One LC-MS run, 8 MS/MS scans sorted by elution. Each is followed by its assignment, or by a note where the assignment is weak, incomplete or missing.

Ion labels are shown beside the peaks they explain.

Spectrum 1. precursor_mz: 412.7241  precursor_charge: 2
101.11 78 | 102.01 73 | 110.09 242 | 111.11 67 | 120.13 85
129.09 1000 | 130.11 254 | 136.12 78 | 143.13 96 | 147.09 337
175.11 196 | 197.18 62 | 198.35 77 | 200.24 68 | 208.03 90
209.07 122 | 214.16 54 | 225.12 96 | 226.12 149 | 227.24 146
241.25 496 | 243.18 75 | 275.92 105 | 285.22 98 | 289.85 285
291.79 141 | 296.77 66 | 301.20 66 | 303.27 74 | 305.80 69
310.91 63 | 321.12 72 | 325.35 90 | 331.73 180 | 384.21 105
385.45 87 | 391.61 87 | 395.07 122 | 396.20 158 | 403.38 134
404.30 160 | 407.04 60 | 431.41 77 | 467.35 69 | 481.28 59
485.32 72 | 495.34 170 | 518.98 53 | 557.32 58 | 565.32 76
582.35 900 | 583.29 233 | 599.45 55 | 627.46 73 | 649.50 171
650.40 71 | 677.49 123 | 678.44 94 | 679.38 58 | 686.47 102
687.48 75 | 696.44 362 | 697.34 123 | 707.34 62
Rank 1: unassigned

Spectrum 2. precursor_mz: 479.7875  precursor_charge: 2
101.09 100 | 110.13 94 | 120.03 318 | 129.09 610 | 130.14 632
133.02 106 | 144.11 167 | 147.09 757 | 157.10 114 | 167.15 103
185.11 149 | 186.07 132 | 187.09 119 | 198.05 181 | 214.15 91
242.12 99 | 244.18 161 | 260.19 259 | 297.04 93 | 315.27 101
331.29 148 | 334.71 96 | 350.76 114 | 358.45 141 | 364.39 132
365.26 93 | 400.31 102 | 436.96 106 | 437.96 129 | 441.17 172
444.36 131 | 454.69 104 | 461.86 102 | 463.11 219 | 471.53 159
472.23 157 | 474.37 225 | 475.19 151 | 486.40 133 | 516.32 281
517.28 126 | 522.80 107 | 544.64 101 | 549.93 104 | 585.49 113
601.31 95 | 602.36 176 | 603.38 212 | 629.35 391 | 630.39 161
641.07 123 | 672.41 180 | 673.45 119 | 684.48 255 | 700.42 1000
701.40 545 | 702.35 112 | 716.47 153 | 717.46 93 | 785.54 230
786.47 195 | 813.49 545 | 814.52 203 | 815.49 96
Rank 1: no reliable match

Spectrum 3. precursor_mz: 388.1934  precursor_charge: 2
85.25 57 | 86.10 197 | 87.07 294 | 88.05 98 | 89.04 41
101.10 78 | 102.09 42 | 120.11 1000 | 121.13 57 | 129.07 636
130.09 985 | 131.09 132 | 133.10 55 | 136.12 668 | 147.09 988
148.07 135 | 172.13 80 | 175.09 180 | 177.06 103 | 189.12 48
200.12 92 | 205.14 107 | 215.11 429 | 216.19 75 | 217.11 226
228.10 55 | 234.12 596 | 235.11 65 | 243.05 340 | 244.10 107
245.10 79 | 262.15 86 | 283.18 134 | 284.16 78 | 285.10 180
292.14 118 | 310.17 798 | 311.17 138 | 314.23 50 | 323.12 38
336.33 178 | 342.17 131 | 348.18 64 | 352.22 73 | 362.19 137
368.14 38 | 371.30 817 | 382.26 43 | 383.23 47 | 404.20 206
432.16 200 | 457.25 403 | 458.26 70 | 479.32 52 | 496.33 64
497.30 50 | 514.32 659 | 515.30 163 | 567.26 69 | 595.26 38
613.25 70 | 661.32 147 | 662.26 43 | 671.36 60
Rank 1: no confident match

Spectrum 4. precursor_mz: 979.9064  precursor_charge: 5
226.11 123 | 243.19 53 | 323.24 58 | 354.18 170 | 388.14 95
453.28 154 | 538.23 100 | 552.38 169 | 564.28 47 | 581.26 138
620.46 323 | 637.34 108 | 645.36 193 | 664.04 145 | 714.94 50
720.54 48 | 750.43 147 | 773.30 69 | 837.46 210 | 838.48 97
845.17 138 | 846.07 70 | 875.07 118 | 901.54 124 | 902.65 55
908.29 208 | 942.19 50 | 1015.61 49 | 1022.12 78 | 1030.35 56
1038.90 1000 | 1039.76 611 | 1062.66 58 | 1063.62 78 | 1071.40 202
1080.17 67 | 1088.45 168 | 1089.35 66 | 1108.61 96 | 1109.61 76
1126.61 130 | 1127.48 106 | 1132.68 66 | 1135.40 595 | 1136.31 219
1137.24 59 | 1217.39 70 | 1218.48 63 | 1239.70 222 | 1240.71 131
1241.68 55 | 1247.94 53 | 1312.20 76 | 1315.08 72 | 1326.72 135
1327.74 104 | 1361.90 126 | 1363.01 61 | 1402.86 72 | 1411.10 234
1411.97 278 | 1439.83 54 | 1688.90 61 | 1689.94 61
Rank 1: not identified

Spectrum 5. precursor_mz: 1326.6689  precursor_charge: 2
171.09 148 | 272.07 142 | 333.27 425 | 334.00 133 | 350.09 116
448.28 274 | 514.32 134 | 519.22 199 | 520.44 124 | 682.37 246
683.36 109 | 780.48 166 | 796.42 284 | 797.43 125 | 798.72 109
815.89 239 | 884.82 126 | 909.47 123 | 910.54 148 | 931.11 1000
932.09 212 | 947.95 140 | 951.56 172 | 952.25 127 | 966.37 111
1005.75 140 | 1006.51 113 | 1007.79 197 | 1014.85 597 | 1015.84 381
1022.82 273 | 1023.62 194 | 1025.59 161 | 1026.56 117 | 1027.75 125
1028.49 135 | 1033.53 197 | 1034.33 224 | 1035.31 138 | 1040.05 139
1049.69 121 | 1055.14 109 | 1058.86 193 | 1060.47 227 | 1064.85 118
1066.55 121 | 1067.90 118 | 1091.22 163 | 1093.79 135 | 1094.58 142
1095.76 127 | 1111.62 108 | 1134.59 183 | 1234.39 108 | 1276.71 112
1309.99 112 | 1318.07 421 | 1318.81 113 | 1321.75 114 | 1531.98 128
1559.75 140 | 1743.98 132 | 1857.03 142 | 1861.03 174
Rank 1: unknown

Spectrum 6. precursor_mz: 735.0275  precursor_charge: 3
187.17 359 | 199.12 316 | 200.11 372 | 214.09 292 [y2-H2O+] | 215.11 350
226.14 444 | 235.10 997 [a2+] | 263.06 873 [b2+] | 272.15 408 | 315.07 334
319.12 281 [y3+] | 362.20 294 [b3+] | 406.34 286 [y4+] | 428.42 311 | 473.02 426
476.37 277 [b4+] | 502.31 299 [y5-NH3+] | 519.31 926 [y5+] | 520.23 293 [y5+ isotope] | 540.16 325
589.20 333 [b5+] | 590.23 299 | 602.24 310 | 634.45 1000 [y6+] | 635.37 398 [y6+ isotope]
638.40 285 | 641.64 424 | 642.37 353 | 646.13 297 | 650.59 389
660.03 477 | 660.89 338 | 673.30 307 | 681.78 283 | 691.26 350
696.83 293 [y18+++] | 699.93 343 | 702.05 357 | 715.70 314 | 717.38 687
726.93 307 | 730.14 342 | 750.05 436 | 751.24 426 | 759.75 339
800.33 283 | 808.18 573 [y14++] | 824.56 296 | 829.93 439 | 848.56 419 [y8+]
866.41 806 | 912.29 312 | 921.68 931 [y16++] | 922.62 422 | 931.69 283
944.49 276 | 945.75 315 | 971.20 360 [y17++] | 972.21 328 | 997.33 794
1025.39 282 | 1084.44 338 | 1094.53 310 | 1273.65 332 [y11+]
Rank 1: DFVNIVNKYDFDVDLSSGR - 0.99
Source protein: HPrNtr domain-containing protein (Ccel_2245, B8I4T2)

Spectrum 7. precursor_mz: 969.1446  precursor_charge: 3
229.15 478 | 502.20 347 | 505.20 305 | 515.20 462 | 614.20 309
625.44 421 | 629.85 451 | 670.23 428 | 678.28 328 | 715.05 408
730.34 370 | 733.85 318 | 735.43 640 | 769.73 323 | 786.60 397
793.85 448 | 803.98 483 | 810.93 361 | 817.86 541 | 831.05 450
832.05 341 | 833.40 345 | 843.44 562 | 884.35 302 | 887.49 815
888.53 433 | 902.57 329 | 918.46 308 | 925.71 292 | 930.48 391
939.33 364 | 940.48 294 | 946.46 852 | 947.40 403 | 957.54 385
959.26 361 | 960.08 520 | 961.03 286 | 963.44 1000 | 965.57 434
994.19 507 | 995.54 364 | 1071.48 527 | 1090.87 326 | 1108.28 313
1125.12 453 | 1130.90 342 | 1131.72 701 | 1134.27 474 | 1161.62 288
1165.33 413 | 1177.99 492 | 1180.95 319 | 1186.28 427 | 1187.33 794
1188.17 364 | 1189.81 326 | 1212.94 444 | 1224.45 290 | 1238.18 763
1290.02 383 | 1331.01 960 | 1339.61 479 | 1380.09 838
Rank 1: unidentified

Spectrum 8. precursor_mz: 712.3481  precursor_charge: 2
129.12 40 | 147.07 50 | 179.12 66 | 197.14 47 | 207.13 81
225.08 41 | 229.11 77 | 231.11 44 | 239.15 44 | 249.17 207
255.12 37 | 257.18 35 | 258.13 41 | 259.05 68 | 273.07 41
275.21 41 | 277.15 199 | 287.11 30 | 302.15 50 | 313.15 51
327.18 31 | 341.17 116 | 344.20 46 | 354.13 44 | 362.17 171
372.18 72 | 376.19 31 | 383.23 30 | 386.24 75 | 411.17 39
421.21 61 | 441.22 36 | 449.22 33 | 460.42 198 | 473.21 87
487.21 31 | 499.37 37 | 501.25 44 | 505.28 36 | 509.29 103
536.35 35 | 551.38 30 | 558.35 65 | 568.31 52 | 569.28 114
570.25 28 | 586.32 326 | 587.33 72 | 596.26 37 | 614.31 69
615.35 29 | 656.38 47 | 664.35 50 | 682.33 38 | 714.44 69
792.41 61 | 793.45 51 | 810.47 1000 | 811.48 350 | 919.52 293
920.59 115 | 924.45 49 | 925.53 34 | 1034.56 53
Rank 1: no reliable match

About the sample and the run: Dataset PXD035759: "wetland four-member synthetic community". Experimental condition: organism: Ruminiclostridium cellulolyticum + Desulfovibrio vulgaris + Methanospirillum hungatei + Methanosaeta concilii; strain: H10 + Hildenborough + JF-1 + GP6; material: cells (quad-culture cell pellet); medium: modified VM medium with 10 g/L cellulose. Proteins were cut into peptides with trypsin. The mass spectrometer used was LTQ Orbitrap Elite, with HCD as the fragmentation method. Fragment tolerance: 0.5 m/z.